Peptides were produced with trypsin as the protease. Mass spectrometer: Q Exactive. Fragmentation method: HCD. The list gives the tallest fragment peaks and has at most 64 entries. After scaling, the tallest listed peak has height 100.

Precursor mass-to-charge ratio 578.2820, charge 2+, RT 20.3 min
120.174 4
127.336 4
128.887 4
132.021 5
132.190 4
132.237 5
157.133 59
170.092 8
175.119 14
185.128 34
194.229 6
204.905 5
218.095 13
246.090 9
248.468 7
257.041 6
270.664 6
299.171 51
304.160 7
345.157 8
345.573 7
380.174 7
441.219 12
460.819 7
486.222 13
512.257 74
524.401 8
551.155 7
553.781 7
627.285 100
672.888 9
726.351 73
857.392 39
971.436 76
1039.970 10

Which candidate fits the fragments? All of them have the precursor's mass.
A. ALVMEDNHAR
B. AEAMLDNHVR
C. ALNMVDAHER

Answer C: ALNMVDAHER. Matched fragment ions of the b and y series: 4 for A, 1 for B and 11 for C.

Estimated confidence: 99%
Annotation: a2 = 157.13; y1 = 175.12; b2 = 185.13; int. NM-CO = 218.10; int. NM = 246.09; b3 = 299.17; y2 = 304.16; int. NMV = 345.16; y3 = 441.22; y8 2+ = 486.22; y4 = 512.26; y5 = 627.29; y6 = 726.35; y7 = 857.39; y8 = 971.44